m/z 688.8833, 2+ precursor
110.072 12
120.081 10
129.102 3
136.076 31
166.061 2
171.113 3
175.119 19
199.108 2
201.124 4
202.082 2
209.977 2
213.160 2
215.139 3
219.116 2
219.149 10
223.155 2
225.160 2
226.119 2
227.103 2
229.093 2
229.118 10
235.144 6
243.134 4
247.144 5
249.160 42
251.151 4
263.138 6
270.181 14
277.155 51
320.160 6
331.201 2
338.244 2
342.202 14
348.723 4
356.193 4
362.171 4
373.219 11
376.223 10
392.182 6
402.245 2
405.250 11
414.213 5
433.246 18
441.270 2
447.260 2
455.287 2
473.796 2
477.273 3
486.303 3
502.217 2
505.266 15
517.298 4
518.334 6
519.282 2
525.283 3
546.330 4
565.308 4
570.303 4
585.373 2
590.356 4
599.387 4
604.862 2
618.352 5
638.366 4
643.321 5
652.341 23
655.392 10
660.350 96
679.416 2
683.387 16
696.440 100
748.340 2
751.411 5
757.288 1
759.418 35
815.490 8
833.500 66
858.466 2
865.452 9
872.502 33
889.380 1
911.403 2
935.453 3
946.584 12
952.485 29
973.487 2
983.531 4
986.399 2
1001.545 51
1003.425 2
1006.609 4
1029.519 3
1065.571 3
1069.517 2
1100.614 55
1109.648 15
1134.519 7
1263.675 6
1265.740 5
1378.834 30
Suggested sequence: LYVELVPEMKR
P(correct): 99%
Other possibilities: none
Modifications: none; Theoretical neutral mass: 1375.7534 Da; Intensity explained: 49%; Bond coverage: 7 of 10; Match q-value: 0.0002; Measured neutral mass: 1375.752 Da; Order not shown by the fragments: P7-K10
Interpreted peaks:
mz,ion
136.076,immonium Y
175.119,y1
199.108,internal-PE-CO
201.124,internal-VE-CO
213.160,internal-LV
215.139,internal-EL-CO
227.103,internal-PE
229.118,internal-VE
235.144,internal-YV-CO
243.134,internal-EL
249.160,a2
263.138,internal-YV
277.155,b2
342.202,internal-VEL
376.223,b3
392.182,internal-YVE
441.270,internal-VELV
477.273,a4
505.266,b4
590.356,a5
618.352,b5
643.321,y5-NH3
660.350,y5
759.418,y6
872.502,y7
983.531,y8-H2O
1001.545,y8
1100.614,y9
1263.675,y10

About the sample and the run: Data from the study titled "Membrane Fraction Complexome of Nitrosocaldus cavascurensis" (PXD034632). Organism of origin: Candidatus Nitrosocaldus cavascurensis. Experimental condition: material: cell membrane fraction; medium: freshwater medium with 1 mM ammonium chloride and 1 mM pyruvate; setting: bioreactor batch culture at 68 °C, pH 7.0; extract: n-dodecyl-beta-D-maltoside solubilized membrane proteins, blue-native PAGE gel bands. The proteins were cleaved with trypsin. Which instrument? Q Exactive HF. Processing: isotope clusters collapsed and converted to charge 1; other peaks left as measured.